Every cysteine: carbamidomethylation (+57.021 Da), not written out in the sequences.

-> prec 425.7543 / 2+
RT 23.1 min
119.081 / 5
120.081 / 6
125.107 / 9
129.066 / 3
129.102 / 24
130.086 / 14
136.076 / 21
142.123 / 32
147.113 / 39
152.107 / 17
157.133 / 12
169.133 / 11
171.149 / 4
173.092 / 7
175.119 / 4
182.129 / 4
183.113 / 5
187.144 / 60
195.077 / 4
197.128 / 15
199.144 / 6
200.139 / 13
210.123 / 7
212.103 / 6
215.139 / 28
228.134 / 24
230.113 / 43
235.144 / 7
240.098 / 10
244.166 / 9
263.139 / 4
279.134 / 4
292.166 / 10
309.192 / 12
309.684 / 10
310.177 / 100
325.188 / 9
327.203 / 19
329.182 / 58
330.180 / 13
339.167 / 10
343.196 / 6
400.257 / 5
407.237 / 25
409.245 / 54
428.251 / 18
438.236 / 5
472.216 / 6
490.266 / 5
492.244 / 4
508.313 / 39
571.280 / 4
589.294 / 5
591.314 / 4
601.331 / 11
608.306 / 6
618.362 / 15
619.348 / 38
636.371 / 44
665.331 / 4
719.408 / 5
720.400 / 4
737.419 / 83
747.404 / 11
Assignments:
147.113,y1 +K
310.177,y2 +Y
409.245,y3 +V
508.313,y4 +V
636.371,y5 +Q
737.419,y6 +T
215.139,b2 +LT
343.196,b3 +Q
129.102,y1-H2O
130.086,y1-NH3
292.166,y2-H2O
619.348,y5-NH3
719.408,y6-H2O
197.128,b2-H2O
325.188,b3-H2O
187.144,a2
171.149,VV-CO internal
199.144,VV internal
200.139,QV-CO internal
212.103,TQ-H2O internal
228.134,QV internal
230.113,TQ internal
235.144,VY-CO internal
263.139,VY internal
327.203,QVV internal
329.182,TQV internal
428.251,TQVV internal
490.266,QVVY internal
136.076,imm(Y)
Candidate: LTQVVYK (99%)
Molecular formula: C40H67N9O11 | Theoretical neutral mass: 849.4960 Da | Error: -2.3 ppm | Matched intensity: 73% | Backbone bonds with an ion: 6 of 6 | Order taken from the database: none

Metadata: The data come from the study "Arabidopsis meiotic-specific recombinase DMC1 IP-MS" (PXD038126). Sample organism: Arabidopsis thaliana. Anti-FLAG immunoprecipitation; reduction with DTT, acrylamide alkylation, FASP trypsin digestion; nanoLC (EASY-nLC 1200, C18) coupled to Orbitrap Fusion Lumos, HCD data-dependent MS/MS; Proteome Discoverer/Mascot search with lysine ubiquitination. Sample details: treatment: anti-FLAG immunoprecipitation. Protease: trypsin. The peptide ions were fragmented by HCD; the mass spectrometer was Orbitrap Fusion Lumos.